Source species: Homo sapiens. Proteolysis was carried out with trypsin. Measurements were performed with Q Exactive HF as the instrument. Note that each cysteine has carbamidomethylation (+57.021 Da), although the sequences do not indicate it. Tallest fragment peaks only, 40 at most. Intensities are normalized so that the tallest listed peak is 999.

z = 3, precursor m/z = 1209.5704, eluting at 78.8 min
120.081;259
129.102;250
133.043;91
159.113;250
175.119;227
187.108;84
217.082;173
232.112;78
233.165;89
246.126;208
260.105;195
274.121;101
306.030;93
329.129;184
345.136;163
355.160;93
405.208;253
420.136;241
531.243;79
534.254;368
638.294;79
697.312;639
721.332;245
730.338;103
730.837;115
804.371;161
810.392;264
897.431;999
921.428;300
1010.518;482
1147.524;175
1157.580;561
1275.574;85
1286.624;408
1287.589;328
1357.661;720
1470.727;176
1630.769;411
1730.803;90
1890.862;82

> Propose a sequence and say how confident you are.
SVSEQFKDPEQTTFICVCIAEFLSLYETER
Assignment confidence: 99%
Lower-ranked matches: -

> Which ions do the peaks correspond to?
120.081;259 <immonium F>
129.102;250 <unassigned>
133.043;91 <immonium C(cam)>
159.113;250 <a2>
175.119;227 <y1>
187.108;84 <b2>
217.082;173 <int. SE>
232.112;78 <int. CV-CO>
233.165;89 <unassigned>
246.126;208 <int. IC-CO>
260.105;195 <int. CV>
274.121;101 <int. IC>
306.030;93 <unassigned>
329.129;184 <unassigned>
345.136;163 <int. SEQ>
355.160;93 <int. PEQ>
405.208;253 <y3>
420.136;241 <int. CVC>
531.243;79 <b5>
534.254;368 <y4>
638.294;79 <b11 2+>
697.312;639 <y5>
721.332;245 <unassigned>
730.338;103 <b13-H2O 2+>
730.837;115 <b13-NH3 2+>
804.371;161 <b14-NH3 2+>
810.392;264 <y6>
897.431;999 <y7>
921.428;300 <b8>
1010.518;482 <y8>
1147.524;175 <b10>
1157.580;561 <y9>
1275.574;85 <b11>
1286.624;408 <y10>
1287.589;328 <unassigned>
1357.661;720 <y11>
1470.727;176 <y12>
1630.769;411 <y13>
1730.803;90 <unassigned>
1890.862;82 <unassigned>

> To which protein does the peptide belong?
ATPase GET3 (GET3, O43681), residues 231 to 260.

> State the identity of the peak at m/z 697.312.
m/z 697.312 is due to y5, that is, the last 5 residues (YETER), charge 1+.

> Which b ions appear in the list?
b2, b5, b8, b10 and b11.

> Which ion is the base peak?
Ion y7 is the peak at m/z 897.431: the last 7 residues (SLYETER), charge 1+.